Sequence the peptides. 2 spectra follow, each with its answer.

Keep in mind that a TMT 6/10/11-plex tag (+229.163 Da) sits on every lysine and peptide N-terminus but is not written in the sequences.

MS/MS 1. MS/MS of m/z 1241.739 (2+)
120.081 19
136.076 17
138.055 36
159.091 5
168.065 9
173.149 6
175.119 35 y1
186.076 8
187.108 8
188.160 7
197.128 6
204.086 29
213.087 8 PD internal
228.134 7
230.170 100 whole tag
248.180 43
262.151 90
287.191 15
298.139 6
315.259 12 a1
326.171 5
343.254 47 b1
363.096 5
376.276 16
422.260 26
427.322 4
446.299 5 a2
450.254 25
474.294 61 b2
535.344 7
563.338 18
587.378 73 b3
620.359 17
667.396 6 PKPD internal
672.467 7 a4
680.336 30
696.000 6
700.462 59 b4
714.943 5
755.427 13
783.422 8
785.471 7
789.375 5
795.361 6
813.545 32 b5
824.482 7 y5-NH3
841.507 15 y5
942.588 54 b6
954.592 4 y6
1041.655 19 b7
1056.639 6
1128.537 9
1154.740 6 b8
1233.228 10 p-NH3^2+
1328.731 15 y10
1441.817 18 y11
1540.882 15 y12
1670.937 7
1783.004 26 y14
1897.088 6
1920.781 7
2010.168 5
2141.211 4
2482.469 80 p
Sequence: LMLLLEVISGETLPKPDR
ID confidence: very strong
Could also be: none
PTMs: only the fixed ones | Share of listed intensity explained: 56% | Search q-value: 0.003 | Residues the ladder does not order: S9-T12, P14-D17

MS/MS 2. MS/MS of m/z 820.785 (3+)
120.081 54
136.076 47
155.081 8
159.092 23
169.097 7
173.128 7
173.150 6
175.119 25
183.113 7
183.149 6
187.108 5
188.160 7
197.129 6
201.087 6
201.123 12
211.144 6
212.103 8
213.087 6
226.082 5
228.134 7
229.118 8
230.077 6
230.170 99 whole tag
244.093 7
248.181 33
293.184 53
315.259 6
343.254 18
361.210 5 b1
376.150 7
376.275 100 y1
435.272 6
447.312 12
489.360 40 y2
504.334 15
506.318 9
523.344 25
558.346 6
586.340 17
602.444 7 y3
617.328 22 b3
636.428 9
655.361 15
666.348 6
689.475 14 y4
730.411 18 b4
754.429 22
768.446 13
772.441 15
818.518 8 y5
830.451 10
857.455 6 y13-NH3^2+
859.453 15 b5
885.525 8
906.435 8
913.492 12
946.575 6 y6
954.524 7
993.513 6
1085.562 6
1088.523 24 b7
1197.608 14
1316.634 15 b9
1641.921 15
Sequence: MQQLENDIDVVQESLLK
ID confidence: very strong
Could also be: none
PTMs: only the fixed ones | Share of listed intensity explained: 37% | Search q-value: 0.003 | Residues the ladder does not order: N6-D7, I8-D9

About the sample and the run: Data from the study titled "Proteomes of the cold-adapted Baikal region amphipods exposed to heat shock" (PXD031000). Conditions of this sample: organism: Eulimnogammarus verrucosus; material: whole body; mixed conditions: heat shock (24.6 °C, 24 h), control 6 °C before and after exposition, pooled reference. Protease used: trypsin. Which instrument? Q Exactive. Note that fragments of known charge are reported as if singly charged.